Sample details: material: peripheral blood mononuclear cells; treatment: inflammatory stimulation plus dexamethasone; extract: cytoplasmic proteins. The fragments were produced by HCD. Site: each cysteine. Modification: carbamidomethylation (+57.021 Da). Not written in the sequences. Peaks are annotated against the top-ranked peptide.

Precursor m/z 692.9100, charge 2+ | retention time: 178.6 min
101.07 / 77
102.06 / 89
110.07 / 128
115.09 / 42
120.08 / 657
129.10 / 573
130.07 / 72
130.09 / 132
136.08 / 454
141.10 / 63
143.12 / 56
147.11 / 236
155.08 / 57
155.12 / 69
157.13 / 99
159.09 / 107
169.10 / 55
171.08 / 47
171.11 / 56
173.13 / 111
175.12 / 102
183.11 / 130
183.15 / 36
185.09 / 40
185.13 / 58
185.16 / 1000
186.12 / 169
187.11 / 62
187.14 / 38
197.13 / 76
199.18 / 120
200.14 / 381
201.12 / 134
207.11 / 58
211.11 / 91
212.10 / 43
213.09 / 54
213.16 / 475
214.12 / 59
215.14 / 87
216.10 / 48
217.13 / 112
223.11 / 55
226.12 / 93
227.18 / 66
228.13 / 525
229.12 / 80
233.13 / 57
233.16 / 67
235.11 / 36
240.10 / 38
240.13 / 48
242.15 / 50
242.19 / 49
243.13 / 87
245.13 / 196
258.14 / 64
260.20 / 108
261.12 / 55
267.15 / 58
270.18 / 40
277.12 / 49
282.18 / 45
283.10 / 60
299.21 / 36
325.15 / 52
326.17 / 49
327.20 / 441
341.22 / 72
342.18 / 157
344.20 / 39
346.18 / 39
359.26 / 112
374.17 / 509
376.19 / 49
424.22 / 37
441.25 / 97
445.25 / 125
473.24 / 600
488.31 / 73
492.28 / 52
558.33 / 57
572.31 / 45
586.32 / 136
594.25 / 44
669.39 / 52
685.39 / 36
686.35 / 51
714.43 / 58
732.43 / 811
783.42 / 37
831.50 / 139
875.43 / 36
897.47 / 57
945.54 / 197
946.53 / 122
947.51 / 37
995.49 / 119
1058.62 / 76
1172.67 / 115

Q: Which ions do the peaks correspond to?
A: 147.11 = y1 +K, 260.20 = y2 +I, 359.26 = y3 +V, 488.31 = y4 +E, 732.43 = y6 +PF, 831.50 = y7 +V, 945.54 = y8 +N, 1058.62 = y9 +L, 1172.67 = y10 +N, 213.16 = b2 +VI, 327.20 = b3 +N, 129.10 = y1-H2O, 130.09 = y1-NH3, 242.19 = y2-H2O, 185.16 = a2, 299.21 = a3, 341.22 = internal-INL, 342.18 = internal-NLN, 344.20 = internal-VPF, 374.17 = internal-PFE, 376.19 = internal-FEV, 441.25 = internal-NLNV, 473.24 = internal-VPFE, 586.32 = internal-PFEVI, 102.06 = immonium E, 120.08 = immonium F

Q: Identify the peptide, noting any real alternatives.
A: VINLNVPFEVIK (confidence 90%)

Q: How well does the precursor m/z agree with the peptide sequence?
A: The deviation from the calculated m/z of 692.9136 is -5.2 ppm.

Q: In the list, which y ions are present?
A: y1, y2, y3, y4, y6, y7, y8, y9 and y10.

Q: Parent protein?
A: GTP:AMP phosphotransferase AK3, mitochondrial (AK3, Q9UIJ7), residues 111 to 122.

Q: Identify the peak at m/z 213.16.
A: The identity of the m/z 213.16 peak is b2: the first 2 residues (VI), charge 1+.